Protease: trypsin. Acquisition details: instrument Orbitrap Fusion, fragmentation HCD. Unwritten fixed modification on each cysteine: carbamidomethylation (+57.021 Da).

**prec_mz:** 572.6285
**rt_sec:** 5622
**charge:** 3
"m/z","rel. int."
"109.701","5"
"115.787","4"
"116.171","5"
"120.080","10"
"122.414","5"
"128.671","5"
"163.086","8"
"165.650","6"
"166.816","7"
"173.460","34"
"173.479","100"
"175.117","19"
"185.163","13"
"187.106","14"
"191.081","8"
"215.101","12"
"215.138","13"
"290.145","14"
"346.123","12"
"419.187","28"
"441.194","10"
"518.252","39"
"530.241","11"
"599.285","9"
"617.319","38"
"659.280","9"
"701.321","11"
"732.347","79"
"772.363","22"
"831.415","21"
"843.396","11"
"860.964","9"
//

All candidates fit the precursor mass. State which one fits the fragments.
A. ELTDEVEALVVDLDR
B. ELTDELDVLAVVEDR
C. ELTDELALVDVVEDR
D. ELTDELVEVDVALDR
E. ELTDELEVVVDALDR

C fits best. The b and y ions that match come to 4 for A, 5 for B, 8 for C, 2 for D and 2 for E.

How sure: 99%
Labelled peaks: {"175.117": "y_1", "187.106": "VD-CO internal", "215.101": "VD internal", "215.138": "a_2", "290.145": "y_2", "346.123": "TDE internal", "419.187": "y_3", "441.194": "b_4-H2O", "518.252": "y_4", "617.319": "y_5", "701.321": "b_6", "732.347": "y_6", "772.363": "b_7", "831.415": "y_7"}